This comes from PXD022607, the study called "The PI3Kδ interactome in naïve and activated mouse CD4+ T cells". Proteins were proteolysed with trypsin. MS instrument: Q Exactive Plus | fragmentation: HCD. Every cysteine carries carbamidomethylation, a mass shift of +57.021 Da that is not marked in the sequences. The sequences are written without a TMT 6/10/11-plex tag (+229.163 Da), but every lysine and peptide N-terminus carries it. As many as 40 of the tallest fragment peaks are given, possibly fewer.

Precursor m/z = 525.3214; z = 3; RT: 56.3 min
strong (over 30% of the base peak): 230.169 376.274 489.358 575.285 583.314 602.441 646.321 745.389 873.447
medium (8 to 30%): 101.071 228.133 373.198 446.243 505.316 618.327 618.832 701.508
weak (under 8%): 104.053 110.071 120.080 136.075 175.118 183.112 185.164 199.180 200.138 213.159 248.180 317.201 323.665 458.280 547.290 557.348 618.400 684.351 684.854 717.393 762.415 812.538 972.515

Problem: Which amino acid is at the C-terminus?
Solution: Lysine [K].

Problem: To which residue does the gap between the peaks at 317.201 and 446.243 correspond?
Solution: The separation is 129.042, consistent with glutamate (E) at residue mass 129.043.

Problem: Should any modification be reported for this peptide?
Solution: No, nothing to report.

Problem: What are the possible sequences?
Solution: SEEAVQVLIK
Reliability: confident

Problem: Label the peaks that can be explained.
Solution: b4 646.321; y1 376.274; y2 489.358; b3 575.285; b5 745.389; y3 602.441; b6 873.447; cleaved tag 230.169; immonium Q 101.071; y4 701.508; a4 618.327; b2 446.243; internal VQ 228.133; a5 717.393; internal VQ-CO 200.138; internal VL-CO 185.164; a3 547.290; b7 972.515; b1 317.201; y5-NH3 812.538; internal VL 213.159

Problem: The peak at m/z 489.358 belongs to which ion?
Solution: Ion y2 is the peak at m/z 489.358: the last 2 residues (IK), charge 1+.

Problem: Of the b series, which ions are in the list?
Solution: b1, b2, b3, b4, b5, b6 and b7.

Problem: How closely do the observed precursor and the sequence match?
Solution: We calculate m/z 525.3237, so the error is -4.4 ppm.

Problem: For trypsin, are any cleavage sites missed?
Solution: No missed cleavages.